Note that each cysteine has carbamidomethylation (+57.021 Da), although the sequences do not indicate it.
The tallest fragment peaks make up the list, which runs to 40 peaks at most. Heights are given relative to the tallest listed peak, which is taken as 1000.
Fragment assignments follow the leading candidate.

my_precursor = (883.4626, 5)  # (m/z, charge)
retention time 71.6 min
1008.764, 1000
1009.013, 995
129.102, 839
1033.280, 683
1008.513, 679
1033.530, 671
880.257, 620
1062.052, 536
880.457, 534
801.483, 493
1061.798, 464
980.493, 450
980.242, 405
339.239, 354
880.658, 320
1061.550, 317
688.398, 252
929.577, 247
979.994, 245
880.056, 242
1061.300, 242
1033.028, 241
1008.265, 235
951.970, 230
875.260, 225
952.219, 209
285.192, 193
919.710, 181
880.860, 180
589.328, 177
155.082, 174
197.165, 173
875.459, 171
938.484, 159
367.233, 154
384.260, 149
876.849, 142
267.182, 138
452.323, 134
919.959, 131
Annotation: {"y1-H2O": 129.10, "prec-NH3^5+ isotope": 880.26, "prec-NH3^5+ 2nd isotope": 880.46, "y7": 801.48, "prec-NH3^5+ 3rd isotope": 880.66, "y6": 688.40, "y8": 929.58, "prec-NH3^5+": 880.06, "b2": 285.19, "y5": 589.33, "b3-NH3": 367.23, "b3": 384.26, "b2-H2O": 267.18}
ID: [Carbamyl]-KLVILEGELERSEERAEVAESKCGDLEEELKIVTNNLK, 0.60
Observed mass: 4412.277 Da

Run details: The biological material was derived from Homo sapiens. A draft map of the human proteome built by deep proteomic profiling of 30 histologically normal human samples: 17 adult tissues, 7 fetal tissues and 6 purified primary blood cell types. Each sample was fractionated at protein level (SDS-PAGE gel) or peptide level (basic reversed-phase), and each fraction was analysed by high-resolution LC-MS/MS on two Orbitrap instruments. Digestion was done with trypsin. Fragmentation technique: HCD.